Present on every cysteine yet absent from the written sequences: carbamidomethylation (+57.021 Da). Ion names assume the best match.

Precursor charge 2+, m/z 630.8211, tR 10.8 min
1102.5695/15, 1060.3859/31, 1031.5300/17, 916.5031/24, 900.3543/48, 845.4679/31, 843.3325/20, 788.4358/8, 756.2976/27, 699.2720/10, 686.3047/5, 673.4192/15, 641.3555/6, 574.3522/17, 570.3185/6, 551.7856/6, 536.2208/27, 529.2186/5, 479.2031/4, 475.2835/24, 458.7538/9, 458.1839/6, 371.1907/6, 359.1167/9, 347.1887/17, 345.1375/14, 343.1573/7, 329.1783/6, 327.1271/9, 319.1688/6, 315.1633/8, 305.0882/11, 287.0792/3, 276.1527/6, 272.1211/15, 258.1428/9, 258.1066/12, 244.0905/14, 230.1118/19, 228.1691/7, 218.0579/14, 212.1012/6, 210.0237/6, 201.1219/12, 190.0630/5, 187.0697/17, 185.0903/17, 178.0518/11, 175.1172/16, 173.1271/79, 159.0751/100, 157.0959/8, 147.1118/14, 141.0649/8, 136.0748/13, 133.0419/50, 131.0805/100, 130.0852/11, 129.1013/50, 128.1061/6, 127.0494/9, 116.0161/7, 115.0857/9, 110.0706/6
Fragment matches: 147.1118 (y1), 276.1527 (y2), 347.1887 (y3), 475.2835 (y4), 574.3522 (y5), 673.4192 (y6), 845.4679 (y8), 916.5031 (y9), 458.7538 (y9^2), 1031.5300 (y10), 1102.5695 (y11), 551.7856 (y11^2), 159.0751 (b2), 230.1118 (b3), 345.1375 (b4), 129.1013 (y1-H2O), 130.0852 (y1-NH3), 258.1428 (y2-H2O), 329.1783 (y3-H2O), 141.0649 (b2-H2O), 212.1012 (b3-H2O), 327.1271 (b4-H2O), 131.0805 (a2), 187.0697 (internal AD), 228.1691 (internal VK), 244.0905 (internal DAG), 258.1066 (internal AAD), 272.1211 (internal GDV), 343.1573 (internal AGDV), 359.1167 (internal DAGD), 371.1907 (internal GDVV)
Best match: SAADAGDVVKAEK
Probability: 0.99
Intensity explained: 55%; Cleavages seen: 10 of 12; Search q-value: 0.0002; Protein match: DNA-directed RNA polymerase subunit beta (rpoB, Q9L0L0); Location: 620-632; Species: Streptomyces coelicolor

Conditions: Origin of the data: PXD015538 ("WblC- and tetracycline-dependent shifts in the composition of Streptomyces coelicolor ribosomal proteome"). The sample was sourced from Streptomyces coelicolor A3(2). The study tests whether the antibiotic-responsive transcription factor WblC (WhiB7) changes the protein composition of ribosomes during tetracycline stress in Streptomyces coelicolor. 70S ribosome fractions from untreated wild type, tetracycline-treated wild type and tetracycline-treated ΔwblC cells were compared by label-free quantitative proteomics. The sample: strain: A3(2); material: 70S ribosome fraction; genotype: wild type; treatment: untreated. For digestion, trypsin was used. For these measurements the instrument was Q Exactive and fragmentation was done by HCD.